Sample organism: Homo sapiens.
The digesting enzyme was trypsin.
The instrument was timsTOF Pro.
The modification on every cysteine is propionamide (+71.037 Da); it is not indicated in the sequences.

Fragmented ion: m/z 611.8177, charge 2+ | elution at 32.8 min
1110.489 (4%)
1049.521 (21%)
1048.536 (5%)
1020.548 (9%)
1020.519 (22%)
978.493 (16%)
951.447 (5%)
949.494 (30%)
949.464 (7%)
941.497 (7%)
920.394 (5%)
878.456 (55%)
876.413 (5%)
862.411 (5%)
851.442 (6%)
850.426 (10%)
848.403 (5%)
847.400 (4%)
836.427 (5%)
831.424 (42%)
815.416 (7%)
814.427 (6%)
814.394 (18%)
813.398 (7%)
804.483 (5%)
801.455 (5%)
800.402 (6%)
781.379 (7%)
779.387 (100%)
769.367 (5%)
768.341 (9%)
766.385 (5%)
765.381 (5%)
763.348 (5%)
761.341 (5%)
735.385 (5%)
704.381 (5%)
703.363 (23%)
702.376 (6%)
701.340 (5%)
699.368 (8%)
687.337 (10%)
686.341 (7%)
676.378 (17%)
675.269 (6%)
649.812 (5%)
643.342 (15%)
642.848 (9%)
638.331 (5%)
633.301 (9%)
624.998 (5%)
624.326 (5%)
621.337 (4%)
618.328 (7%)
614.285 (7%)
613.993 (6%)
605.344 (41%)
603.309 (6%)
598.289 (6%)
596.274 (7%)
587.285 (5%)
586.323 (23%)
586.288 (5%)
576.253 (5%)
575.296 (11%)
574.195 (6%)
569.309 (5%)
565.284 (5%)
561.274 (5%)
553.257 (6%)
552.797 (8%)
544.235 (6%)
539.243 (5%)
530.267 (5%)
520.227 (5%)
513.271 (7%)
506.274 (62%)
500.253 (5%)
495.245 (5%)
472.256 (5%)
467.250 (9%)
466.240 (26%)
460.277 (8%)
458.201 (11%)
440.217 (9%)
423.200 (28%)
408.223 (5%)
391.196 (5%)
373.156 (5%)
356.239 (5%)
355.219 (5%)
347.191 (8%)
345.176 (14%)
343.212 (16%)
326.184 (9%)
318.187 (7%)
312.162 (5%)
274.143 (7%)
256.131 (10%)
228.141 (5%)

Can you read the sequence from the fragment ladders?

The precursor has m/z 611.8177 and charge 2+, which gives a neutral mass of 1221.621 Da.

y ladder, read from the C-terminal end, beginning with water plus a proton (19.018):
y 343.212: +324.194 = an unresolved gap
y 506.274: +163.062 = Y
y 605.344: +99.070 = V
y 779.387: +174.043 = C(+71.04)
y 878.456: +99.069 = V
y 949.494: +71.038 = A
y 1020.519: +71.025 = A
Subtracting the last y ion from MH+: 202.11 = a gap consistent with T + T

b ladder from the N-terminus, baseline proton = 1.007:
b 274.143: +273.136 = an unresolved gap
b 345.176: +71.033 = A

What the steps support is <202.11>AAVCVY<324.194>; they leave the rest open.

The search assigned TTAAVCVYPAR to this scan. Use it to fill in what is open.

202.11 Da is TT, whose residues add up to 202.095.
324.194 Da is PAR, whose residues add up to 324.191.
Total: 1221.618 Da calculated, 1221.621 Da from the precursor.

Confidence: very high
Labelled peaks: 343.212 = y3 | 506.274 = y4 | 605.344 = y5 | 779.387 = y6 | 878.456 = y7 | 949.494 = y8 | 1020.519 = y9 | 274.143 = b3 | 345.176 = b4 | 326.184 = y3-17 | 256.131 = b3-18 | 862.411 = b8-18 | 603.309 = prec-17^2+